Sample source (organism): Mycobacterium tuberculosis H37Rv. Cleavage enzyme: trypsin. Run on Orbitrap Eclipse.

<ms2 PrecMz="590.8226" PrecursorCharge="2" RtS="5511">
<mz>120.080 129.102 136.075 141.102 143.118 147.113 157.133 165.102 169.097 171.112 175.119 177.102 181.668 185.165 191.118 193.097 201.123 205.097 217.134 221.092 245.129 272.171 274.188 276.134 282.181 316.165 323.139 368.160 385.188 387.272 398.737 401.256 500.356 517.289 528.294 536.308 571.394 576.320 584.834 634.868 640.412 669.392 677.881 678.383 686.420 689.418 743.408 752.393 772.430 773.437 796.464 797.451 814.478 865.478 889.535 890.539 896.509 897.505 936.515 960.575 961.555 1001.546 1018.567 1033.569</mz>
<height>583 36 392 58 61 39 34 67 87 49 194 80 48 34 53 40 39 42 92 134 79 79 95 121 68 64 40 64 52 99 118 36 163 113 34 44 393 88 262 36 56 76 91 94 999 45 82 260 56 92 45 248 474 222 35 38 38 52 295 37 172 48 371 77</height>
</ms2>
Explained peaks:
  175.119 y1
  752.393 y6
  865.478 y7
  936.515 y8
  1033.569 y9
  517.289 y9^2
  245.129 b2
  316.165 b3
  217.134 a2
  282.181 PAL internal
  120.080 Imm-F
  136.075 Imm-Y
Best match: FPALYTELAR - 99%
PTMs: none; Formula: C56H85N13O15; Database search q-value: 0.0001; From protein: Hydrolase Rv0480c (Rv0480c, P9WJ01)